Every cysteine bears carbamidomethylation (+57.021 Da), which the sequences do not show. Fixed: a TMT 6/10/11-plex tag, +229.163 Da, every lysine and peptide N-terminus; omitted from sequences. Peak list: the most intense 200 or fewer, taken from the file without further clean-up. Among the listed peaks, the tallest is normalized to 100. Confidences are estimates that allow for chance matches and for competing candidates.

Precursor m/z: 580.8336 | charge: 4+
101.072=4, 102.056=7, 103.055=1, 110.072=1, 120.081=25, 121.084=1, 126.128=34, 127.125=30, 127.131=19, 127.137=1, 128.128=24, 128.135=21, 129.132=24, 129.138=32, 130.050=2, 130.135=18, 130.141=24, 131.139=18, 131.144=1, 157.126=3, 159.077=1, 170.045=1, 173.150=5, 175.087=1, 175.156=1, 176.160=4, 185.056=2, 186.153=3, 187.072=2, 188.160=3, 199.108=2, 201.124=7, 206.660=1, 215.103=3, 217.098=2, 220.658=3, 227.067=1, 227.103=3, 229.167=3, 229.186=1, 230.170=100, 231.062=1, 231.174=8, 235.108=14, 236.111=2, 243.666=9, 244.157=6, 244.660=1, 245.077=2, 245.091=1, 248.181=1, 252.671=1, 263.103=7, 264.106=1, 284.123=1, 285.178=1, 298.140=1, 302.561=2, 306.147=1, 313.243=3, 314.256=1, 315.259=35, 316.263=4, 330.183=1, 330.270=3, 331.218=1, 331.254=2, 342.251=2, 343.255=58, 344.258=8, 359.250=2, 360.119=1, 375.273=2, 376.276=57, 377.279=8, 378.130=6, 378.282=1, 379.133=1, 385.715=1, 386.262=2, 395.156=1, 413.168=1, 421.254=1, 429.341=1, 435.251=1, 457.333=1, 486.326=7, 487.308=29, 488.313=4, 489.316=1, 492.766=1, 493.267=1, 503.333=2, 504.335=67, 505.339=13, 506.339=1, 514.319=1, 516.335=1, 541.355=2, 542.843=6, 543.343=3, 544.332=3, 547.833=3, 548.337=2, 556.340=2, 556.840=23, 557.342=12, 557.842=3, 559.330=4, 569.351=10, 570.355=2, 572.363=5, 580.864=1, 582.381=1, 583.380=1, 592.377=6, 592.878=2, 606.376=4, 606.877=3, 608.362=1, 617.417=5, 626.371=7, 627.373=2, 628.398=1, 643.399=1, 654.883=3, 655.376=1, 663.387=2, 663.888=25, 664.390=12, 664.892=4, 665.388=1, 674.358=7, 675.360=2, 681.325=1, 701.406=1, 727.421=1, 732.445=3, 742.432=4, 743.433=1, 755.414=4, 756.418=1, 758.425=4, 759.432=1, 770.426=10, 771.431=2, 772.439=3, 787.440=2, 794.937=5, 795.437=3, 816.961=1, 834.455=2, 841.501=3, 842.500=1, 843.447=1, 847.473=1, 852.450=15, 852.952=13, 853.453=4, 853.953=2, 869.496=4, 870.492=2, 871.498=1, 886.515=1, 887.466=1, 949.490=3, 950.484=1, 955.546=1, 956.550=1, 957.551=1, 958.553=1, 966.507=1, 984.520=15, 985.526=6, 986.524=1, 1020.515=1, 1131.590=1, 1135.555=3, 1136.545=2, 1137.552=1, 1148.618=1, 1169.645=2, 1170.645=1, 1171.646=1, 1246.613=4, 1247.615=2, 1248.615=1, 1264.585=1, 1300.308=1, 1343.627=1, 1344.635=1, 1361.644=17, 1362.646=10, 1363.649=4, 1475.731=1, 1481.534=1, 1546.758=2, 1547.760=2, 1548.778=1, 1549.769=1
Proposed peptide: IPEGEKVDFDDIQK, high
Modifications: only the fixed ones
Chemical formula: C96[13C]12H173N20[15N]3O32
Monoisotopic mass: 2319.2931 Da
Mass error: +5.3 ppm
Intensity explained: 80%
Backbone bonds with an ion: 12 of 13
From protein: Troponin T, fast skeletal muscle (Tnnt3, Q9QZ47)
Residues: 62-75
Protein's organism: Mus musculus
Stretches of unproven order: P2-E3
Assigned peaks: 376.276 = y1, 504.335 = y2, 252.671 = y2^2, 617.417 = y3, 732.445 = y4, 847.473 = y5, 343.255 = b1, 569.351 = b3, 626.371 = b4, 755.414 = b5, 556.840 = b6^2, 606.376 = b7^2, 663.888 = b8^2, 794.937 = b10^2, 852.450 = b11^2, 359.250 = y1-17, 486.326 = y2-18, 487.308 = y2-17, 244.157 = y2-17^2, 608.362 = b4-18, 547.833 = b6-18^2, 654.883 = b8-18^2, 655.376 = b8-17^2, 843.447 = b11-18^2, 315.259 = a1, 541.355 = a3, 727.421 = a5, 159.077 = internal-EG-28, 187.072 = internal-EG, 199.108 = internal-PE-28, 215.103 = internal-VD, 227.103 = internal-PE, 231.062 = internal-DD, 235.108 = internal-DF-28, 263.103 = internal-DF, 284.123 = internal-PEG, 378.130 = internal-DFD, 413.168 = internal-PEGE, 429.341 = internal-KV-28, 457.333 = internal-KV, 544.332 = internal-GEK, 572.363 = internal-KVD, 643.399 = internal-GEKV, 701.406 = internal-EKVD, 770.426 = internal-PEGEK, 869.496 = internal-PEGEKV, 101.072 = immonium Q, 102.056 = immonium E, 120.081 = immonium F, 230.170 = intact tag, 126.128 = reporter, 127.125 = reporter, 127.131 = reporter, 127.137 = reporter, 128.128 = reporter, 128.135 = reporter, 129.132 = reporter, 129.138 = reporter, 130.135 = reporter, 130.141 = reporter, 131.139 = reporter, 131.144 = reporter, 121.084 = immonium F iso1, 231.174 = intact tag iso1, 236.111 = internal-DF-28 iso1, 244.660 = y2-17^2 iso1, 264.106 = internal-DF iso1, 316.263 = a1 iso1, 344.258 = b1 iso1, 377.279 = y1 iso1, 378.282 = y1 iso2, 379.133 = internal-DFD iso1, 488.313 = y2-17 iso1, 489.316 = y2-17 iso2, 505.339 = y2 iso1, 506.339 = y2 iso2, 548.337 = b6-18^2 iso1, 557.342 = b6^2 iso1, 557.842 = b6^2 iso2, 570.355 = b3 iso1, 606.877 = b7^2 iso1, 627.373 = b4 iso1, 664.390 = b8^2 iso1, 664.892 = b8^2 iso2, 665.388 = b8^2 iso3, 756.418 = b5 iso1, 771.431 = internal-PEGEK iso1, 795.437 = b10^2 iso1, 852.952 = b11^2 iso1, 853.453 = b11^2 iso2, 853.953 = b11^2 iso3, 870.492 = internal-PEGEKV iso1, 871.498 = internal-PEGEKV iso2

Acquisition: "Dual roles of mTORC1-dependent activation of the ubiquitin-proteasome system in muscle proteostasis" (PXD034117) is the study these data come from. The biological source of the sample is Mus musculus. Gastrocnemius or tibialis anterior lysed in SDC, trypsin digested, TMT 10-plex labeled, high-pH fractionated into 12 fractions; nanoLC (EASY-nLC 1000, C18, 90 min gradient) on Q Exactive HF, HCD. Recorded for this sample: material: skeletal muscle. Protease: trypsin. The measurements were made on Q Exactive HF.